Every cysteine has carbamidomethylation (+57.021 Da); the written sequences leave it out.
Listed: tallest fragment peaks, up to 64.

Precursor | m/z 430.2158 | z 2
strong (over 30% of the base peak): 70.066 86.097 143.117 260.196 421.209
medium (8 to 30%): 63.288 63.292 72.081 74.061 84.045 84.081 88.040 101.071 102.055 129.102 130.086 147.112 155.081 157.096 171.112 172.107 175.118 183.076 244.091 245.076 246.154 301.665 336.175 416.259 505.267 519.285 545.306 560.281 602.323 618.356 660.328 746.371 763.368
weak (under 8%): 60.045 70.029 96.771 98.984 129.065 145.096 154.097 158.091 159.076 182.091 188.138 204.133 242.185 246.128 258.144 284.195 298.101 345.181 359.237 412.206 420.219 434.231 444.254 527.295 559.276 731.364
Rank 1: QADEGIAR (prob. 99%)
Modified residues: none | Elemental formula: C34H58N12O14 | Theoretical neutral mass: 858.4195 Da | Intensity explained: 41% | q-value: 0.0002 | Order not shown by the fragments: none
Peak identities: imm. E-H2O at 84.045 | imm. L/I at 86.097 | imm. D at 88.040 | a1 at 101.071 | imm. E at 102.055 | y1-NH3 at 158.091 | a2 at 172.107 | y1 at 175.118 | b2-H2O at 182.091 | b2-NH3 at 183.076 | y2 at 246.154 | b3-NH3 at 298.101 | y3 at 359.237 | y4 at 416.259 | precursor-H2O++ at 421.209 | y5-H2O at 527.295 | y5 at 545.306 | y6 at 660.328 | y7 at 731.364

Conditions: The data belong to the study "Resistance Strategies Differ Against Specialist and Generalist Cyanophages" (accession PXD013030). Recorded for this sample: organism: Synechococcus; treatment: cyanophage infection. The protease here was trypsin. The peptide ions were fragmented by HCD; the mass spectrometer was Q Exactive.